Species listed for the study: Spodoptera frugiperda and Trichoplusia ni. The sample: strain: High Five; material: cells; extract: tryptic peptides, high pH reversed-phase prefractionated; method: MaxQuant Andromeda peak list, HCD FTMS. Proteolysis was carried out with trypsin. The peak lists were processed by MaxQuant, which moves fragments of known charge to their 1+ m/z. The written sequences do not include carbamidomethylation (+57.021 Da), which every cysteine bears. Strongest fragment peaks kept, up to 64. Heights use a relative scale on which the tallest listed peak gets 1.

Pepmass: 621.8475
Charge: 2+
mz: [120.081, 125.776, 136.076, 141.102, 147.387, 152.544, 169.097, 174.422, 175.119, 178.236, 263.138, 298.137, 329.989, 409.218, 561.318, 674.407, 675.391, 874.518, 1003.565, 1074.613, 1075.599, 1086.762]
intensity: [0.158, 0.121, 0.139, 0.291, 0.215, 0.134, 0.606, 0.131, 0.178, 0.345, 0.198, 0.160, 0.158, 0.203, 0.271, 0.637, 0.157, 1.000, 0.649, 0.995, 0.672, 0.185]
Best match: APAESLLICLR (almost certain, 99%)
PTMs: only the fixed ones | Monoisotopic mass: 1241.6802 Da | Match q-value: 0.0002 | Residues the ladder does not order: A1-P2, S5-L6, I8-L10
What each peak is: 874.518 [y7], 1074.613 [y9], 1003.565 [y8], 674.407 [y5], 169.097 [b2], 141.102 [a2], 561.318 [y4], 175.119 [y1]